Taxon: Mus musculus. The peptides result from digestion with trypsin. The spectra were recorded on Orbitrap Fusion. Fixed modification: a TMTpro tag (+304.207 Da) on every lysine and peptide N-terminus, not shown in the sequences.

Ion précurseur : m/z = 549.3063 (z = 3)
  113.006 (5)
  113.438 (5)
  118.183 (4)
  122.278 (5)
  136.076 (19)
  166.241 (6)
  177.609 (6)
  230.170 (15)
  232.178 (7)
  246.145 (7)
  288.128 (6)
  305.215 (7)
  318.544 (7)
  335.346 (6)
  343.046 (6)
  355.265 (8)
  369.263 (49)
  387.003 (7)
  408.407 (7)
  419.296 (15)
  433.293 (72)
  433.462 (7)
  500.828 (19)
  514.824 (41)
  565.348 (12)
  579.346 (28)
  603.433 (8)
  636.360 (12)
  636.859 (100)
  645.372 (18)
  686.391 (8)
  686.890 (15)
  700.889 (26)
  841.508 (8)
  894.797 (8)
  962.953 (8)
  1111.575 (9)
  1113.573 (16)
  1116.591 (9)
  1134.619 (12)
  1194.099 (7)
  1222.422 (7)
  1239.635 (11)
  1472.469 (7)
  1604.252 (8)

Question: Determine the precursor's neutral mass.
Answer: The neutral mass is 1644.897 Da, from (m/z − 1.00728) × 3.

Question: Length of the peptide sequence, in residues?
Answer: Its length is 8 residues.

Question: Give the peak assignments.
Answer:
246.145: y2
369.263: b1^2+
433.293: b2^2+
514.824: b3^2+
579.346: b4^2+
636.859: b5^2+
700.889: b6^2+
136.076: Y immonium
305.215: whole tag

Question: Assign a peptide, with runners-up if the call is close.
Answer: KQYEDQLN 0.99